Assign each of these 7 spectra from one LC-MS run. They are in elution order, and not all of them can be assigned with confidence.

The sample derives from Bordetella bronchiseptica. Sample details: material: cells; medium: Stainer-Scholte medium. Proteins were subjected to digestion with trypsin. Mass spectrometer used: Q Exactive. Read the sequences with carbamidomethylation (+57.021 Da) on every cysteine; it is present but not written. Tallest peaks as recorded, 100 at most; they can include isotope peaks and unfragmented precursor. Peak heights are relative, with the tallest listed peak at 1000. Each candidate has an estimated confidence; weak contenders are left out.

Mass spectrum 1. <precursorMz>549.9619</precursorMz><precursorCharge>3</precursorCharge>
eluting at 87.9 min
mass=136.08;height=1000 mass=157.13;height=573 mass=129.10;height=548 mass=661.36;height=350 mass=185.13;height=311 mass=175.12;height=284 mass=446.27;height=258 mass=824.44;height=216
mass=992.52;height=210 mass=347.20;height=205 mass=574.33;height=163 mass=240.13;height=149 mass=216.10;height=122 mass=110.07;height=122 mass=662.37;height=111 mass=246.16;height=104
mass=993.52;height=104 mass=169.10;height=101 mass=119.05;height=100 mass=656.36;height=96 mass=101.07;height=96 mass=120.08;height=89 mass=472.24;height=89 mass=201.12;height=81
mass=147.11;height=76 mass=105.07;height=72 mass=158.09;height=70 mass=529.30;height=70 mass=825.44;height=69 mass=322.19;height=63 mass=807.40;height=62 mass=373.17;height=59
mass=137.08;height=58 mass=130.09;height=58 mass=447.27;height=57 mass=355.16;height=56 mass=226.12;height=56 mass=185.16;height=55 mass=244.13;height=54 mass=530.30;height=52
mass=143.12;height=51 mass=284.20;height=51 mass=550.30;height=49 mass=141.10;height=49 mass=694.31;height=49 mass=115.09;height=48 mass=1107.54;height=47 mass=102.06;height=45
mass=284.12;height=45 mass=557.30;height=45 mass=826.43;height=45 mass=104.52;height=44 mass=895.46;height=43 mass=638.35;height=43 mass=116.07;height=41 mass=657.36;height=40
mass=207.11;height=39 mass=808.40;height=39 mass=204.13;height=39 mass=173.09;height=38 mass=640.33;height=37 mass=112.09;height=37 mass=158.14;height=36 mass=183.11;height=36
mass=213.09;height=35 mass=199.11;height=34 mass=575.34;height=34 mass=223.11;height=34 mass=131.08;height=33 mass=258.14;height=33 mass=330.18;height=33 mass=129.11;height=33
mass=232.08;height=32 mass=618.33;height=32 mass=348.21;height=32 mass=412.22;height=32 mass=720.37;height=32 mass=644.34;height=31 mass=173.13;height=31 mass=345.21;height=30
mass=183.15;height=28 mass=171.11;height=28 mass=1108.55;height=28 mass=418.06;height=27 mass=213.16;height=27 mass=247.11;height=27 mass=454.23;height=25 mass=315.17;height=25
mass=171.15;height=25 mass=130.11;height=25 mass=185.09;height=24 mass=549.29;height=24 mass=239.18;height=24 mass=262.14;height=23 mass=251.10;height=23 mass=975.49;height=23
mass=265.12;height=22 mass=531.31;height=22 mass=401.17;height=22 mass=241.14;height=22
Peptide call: ALVEKDPAYSQVTAR
How sure: 99%
Ions assigned:
136.08: Y immonium
157.13: a2
661.36: y6
185.13: b2
175.12: y1
446.27: y4
824.44: precursor++
992.52: y9
347.20: y3
574.33: y5
240.13: EK-H2O internal
216.10: SQ internal
662.37: y6 13C
246.16: y2
993.52: y9 13C
169.10: PA internal
656.36: b6
101.07: Q immonium
472.24: VEKD internal
201.12: VT internal
158.09: y1-NH3
807.40: y7-NH3
373.17: EKD internal
137.08: Y immonium 13C
447.27: y4 13C
355.16: EKD-H2O internal
185.16: LV-CO internal
244.13: KD internal
284.20: b3
141.10: PA-CO internal
1107.54: y10
102.06: E immonium
284.12: DPA internal
557.30: y5-NH3
895.46: y8
638.35: b6-H2O
808.40: y7-NH3 13C
173.09: TA internal
112.09: R-NH3 immonium
158.14: a2 13C
183.11: VT-H2O internal
213.09: DP internal
575.34: y5 13C
223.11: YS-CO internal
258.14: EK internal
330.18: y3-NH3
129.11: R immonium
618.33: y11++
348.21: y3 13C
412.22: KDPA internal
644.34: y6-NH3
173.13: VT-CO internal
1108.55: y10 13C
213.16: LV internal
315.17: SQV internal
185.09: DP-CO internal
251.10: YS internal
975.49: y9-NH3
241.14: EK-H2O internal 13C

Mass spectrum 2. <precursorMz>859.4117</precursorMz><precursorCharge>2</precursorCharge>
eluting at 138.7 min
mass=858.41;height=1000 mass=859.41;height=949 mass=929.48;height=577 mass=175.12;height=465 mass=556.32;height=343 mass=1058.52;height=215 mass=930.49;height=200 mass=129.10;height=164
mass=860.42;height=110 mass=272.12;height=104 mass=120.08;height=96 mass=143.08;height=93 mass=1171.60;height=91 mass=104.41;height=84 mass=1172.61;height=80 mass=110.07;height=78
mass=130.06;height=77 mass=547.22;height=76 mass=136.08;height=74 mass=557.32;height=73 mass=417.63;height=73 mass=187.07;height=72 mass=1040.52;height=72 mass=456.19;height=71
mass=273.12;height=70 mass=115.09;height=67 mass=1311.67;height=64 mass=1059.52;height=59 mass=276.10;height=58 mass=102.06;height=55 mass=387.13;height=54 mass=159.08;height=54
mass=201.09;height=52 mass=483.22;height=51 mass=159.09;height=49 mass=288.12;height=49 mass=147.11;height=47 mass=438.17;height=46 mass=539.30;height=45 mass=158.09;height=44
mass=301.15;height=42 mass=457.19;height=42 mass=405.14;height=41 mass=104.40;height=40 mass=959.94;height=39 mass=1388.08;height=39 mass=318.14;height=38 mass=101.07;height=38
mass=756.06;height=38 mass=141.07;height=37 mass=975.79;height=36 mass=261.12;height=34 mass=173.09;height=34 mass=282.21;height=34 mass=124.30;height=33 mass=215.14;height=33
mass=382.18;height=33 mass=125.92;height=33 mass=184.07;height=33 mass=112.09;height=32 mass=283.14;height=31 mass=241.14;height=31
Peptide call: AAEAGM(ox)IEPFEPGQVR
How sure: 90%
Ions assigned:
859.41: precursor++
929.48: y8
175.12: y1
556.32: y5
1058.52: y9
930.49: y8 13C
272.12: b3
120.08: F immonium
143.08: b2
1171.60: y10
1172.61: y10 13C
547.22: b6
557.32: y5 13C
1040.52: y9-H2O
115.09: a2
1311.67: y12-CH4SO
1059.52: y9 13C
276.10: AGM(ox) internal
102.06: E immonium
201.09: AE internal
483.22: b6-CH4SO
539.30: y5-NH3
158.09: y1-NH3
405.14: EAGM(ox) internal
101.07: Q immonium
261.12: M(ox)I internal
173.09: AE-CO internal
382.18: b5-H2O
112.09: R-NH3 immonium
283.14: PGQ internal

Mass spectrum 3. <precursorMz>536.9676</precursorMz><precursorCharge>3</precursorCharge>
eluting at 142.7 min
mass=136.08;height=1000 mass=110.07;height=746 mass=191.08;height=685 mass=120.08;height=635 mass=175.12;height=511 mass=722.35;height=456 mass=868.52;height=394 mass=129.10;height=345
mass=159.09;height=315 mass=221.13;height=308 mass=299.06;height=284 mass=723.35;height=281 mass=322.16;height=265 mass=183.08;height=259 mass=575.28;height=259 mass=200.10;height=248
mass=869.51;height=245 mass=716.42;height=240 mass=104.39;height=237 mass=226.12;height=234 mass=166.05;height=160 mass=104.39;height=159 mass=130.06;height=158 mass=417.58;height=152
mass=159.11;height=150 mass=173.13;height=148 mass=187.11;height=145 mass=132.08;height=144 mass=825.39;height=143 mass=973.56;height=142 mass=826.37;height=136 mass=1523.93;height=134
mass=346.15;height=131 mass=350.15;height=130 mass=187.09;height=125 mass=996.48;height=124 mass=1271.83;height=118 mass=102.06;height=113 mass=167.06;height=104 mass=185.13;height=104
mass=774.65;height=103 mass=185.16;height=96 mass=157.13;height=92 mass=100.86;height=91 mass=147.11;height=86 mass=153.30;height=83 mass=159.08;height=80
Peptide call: AQAIGYHPEIILAGR
How sure: 60%
Other contenders: something else [40%]
Ions assigned:
136.08: Y immonium
110.07: H immonium
175.12: y1
868.52: y8
183.08: b2-NH3
200.10: b2
102.06: E immonium

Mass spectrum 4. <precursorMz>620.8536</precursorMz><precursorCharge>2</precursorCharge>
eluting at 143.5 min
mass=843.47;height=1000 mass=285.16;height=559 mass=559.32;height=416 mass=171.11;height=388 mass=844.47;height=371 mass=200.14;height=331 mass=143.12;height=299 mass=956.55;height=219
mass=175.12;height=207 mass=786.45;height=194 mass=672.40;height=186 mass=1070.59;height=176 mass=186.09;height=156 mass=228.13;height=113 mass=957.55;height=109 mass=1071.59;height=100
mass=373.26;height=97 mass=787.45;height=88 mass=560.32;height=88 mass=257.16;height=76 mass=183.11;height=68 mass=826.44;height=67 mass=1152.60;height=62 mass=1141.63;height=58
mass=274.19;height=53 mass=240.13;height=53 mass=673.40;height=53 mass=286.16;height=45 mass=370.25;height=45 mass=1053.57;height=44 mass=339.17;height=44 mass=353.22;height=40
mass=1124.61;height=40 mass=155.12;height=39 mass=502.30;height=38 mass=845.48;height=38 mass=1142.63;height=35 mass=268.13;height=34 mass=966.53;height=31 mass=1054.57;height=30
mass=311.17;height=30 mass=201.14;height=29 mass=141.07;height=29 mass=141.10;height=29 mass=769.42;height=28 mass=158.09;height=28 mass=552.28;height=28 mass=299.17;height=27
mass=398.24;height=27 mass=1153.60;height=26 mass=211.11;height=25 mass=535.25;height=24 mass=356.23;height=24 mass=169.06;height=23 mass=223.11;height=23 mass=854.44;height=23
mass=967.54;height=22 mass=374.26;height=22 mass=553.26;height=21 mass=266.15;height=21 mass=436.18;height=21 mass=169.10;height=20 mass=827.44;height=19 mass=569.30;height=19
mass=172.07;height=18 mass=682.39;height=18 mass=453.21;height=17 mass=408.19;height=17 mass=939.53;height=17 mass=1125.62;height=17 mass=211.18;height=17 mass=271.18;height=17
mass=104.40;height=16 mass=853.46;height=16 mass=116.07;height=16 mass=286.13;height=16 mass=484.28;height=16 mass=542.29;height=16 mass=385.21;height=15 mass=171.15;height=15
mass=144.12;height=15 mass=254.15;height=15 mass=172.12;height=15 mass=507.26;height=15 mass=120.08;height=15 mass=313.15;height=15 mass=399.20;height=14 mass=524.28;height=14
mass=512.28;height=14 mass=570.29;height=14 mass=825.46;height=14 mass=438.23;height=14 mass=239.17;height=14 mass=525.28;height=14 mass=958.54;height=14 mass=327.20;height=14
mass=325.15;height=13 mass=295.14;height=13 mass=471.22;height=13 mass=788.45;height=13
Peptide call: VANLGNLGEVVR
How sure: 99%
Ions assigned:
843.47: y8
285.16: b3
559.32: y5
171.11: b2
844.47: y8 13C
200.14: NL-CO internal
143.12: a2
956.55: y9
175.12: y1
786.45: y7
672.40: y6
1070.59: y10
186.09: AN internal
228.13: NL internal
957.55: y9 13C
1071.59: y10 13C
373.26: y3
787.45: y7 13C
560.32: y5 13C
257.16: a3
826.44: y8-NH3
1141.63: y11
274.19: y2
673.40: y6 13C
286.16: b3 13C
370.25: a4
1053.57: y10-NH3
1124.61: y11-NH3
502.30: y4
845.48: y8 13C2
1142.63: y11 13C
268.13: b3-NH3
1054.57: y10-NH3 13C
201.14: NL-CO internal 13C
769.42: y7-NH3
158.09: y1-NH3
552.28: b6-NH3
299.17: ANL internal
398.24: b4
356.23: y3-NH3
374.26: y3 13C
827.44: y8-NH3 13C
569.30: b6
172.07: GN internal
682.39: b7
939.53: y9-NH3
1125.62: y11-NH3 13C
484.28: y4-H2O
542.29: y5-NH3
385.21: GEVV internal
144.12: a2 13C
172.12: b2 13C
399.20: NLGN internal
825.46: y8-H2O
438.23: b5-NH3
788.45: y7 13C2

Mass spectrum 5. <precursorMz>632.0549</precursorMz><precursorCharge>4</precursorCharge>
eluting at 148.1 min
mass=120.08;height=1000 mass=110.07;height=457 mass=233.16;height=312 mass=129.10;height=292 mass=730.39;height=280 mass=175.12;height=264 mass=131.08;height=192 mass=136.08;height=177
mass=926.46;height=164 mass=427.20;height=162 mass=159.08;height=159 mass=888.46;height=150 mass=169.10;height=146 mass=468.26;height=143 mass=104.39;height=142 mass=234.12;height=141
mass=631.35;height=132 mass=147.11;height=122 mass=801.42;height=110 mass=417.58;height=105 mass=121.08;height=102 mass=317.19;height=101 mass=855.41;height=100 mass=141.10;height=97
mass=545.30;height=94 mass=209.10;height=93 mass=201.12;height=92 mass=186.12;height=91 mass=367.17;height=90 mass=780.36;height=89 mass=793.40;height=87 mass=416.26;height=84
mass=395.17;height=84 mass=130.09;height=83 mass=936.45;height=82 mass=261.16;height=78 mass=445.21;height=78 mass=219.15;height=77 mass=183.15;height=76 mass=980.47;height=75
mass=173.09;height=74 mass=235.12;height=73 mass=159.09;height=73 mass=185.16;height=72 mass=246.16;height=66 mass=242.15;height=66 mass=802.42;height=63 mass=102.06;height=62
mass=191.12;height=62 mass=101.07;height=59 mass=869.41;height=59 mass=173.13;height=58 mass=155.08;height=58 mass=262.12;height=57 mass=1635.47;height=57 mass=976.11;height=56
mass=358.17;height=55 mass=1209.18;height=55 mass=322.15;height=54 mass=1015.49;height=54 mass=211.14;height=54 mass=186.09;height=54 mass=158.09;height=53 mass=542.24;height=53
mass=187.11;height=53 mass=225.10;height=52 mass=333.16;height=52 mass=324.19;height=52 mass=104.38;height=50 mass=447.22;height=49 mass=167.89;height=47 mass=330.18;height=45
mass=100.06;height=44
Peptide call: LFADAHPDGGDKDFLACLNPHSK
How sure: 90%
Ions assigned:
120.08: F immonium
110.07: H immonium
233.16: a2
129.10: y1-H2O
926.46: y8
468.26: y4
147.11: y1
121.08: F immonium 13C
855.41: y7
395.17: ADAH internal
130.09: y1-NH3
261.16: b2
358.17: GGDK internal
322.15: PHS internal
447.22: b4

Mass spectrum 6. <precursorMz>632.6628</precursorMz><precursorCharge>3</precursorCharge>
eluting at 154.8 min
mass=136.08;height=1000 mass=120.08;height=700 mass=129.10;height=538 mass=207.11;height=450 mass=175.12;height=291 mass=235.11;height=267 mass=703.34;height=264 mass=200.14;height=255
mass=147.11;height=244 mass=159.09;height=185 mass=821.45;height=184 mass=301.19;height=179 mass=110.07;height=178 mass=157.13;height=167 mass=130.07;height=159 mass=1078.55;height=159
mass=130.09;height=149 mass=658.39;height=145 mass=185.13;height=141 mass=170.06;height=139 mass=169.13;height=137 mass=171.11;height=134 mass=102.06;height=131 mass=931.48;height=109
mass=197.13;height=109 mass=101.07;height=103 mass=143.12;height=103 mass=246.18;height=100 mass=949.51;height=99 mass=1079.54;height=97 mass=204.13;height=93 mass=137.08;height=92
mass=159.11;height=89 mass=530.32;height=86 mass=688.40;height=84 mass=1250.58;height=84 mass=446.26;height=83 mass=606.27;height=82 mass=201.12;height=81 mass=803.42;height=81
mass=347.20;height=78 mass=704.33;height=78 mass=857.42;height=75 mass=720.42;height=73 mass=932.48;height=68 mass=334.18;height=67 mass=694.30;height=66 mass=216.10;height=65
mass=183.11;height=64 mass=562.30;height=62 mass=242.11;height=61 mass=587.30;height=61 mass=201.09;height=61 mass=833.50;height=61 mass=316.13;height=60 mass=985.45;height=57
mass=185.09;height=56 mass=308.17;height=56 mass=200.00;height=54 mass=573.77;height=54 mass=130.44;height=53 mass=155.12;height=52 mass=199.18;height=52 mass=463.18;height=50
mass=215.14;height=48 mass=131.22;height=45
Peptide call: AYVALKDGQEIDFAEVK
How sure: 99%
Ions assigned:
136.08: Y immonium
120.08: F immonium
129.10: y1-H2O
207.11: a2
235.11: b2
147.11: y1
821.45: y7
1078.55: y9
130.09: y1-NH3
102.06: E immonium
101.07: Q immonium
246.18: y2
137.08: Y immonium 13C
1250.58: y11
446.26: y4
803.42: y7-H2O
334.18: b3
463.18: DFAE internal
Probably mixed in: LPNRPAAILTFPSGDTAR (3+, m/z 633.02): y1 175.12, y3 347.20, y7 703.34, b7 720.42, b8 833.50

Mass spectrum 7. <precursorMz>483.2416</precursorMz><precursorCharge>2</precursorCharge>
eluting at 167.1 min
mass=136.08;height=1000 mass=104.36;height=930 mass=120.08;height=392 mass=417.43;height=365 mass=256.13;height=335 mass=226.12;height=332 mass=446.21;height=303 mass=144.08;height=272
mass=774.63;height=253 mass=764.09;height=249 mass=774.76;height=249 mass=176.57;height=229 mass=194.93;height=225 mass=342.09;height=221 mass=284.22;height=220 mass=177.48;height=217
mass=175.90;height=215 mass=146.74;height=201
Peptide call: SCVVPQYL
How sure: 60%
Other contenders: something else [40%]
Ions assigned:
136.08: Y immonium
446.21: b4